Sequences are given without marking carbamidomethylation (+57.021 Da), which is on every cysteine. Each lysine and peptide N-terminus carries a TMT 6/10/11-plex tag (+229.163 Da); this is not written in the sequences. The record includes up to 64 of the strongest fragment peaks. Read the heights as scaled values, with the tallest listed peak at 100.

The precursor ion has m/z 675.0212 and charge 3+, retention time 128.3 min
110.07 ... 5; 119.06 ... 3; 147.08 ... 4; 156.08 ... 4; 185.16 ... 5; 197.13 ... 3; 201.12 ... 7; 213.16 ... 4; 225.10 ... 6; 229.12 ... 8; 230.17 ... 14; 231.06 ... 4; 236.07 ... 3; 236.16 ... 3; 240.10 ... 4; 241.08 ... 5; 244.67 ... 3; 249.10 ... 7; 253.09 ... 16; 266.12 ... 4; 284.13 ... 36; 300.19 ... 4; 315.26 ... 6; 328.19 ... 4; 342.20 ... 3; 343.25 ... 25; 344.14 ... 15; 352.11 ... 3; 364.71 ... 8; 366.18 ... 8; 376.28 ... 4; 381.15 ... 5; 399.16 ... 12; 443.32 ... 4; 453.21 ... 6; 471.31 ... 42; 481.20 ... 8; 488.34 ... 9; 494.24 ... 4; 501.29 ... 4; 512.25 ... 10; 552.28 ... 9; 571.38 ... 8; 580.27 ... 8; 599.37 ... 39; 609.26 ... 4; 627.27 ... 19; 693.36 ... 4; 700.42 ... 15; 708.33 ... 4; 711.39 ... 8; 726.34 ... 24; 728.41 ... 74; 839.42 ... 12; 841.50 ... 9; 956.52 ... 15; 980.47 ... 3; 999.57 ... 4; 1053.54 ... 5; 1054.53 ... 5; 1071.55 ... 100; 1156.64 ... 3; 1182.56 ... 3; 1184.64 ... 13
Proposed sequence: LQQELDDLLVDLDHQ, 99%
Theoretical neutral mass: 2022.0472 Da; Error: -2.7 ppm; Matched intensity: 86%; Bonds covered: 14 of 14; Source protein: Myosin-9 (Myh9, Q8VDD5); Protein's organism: Mus musculus; Neutral mass: 2022.042 Da; Specificity: one end was not made by the enzyme; Order not shown by the fragments: none
Peaks accounted for:
147.08: y1
284.13: y2
399.16: y3
512.25: y4
627.27: y5
726.34: y6
839.42: y7
1182.56: y10
343.25: b1
471.31: b2
599.37: b3
728.41: b4
841.50: b5
956.52: b6
1071.55: b7
1184.64: b8
266.12: y2-H2O
381.15: y3-H2O
494.24: y4-H2O
609.26: y5-H2O
708.33: y6-H2O
711.39: b4-NH3
1053.54: b7-H2O
1054.53: b7-NH3
315.26: a1
443.32: a2
571.38: a3
700.42: a4
1156.64: a8
185.16: LV-CO internal
201.12: LD-CO internal
213.16: LV internal
225.10: DH-CO internal
229.12: LD internal
231.06: DD internal
253.09: DH internal
328.19: LVD internal
342.20: DLL internal
344.14: LDD internal
366.18: LDH internal
481.20: DLDH internal
110.07: imm. H
230.17: whole tag

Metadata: The origin of the sample is Mus musculus. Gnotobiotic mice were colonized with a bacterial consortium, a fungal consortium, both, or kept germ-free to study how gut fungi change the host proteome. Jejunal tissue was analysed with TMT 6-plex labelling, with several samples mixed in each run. Conditions of this sample: material: jejunal tissue. Digestion was done with trypsin. Note that the data were acquired on Orbitrap Fusion Lumos with HCD fragmentation.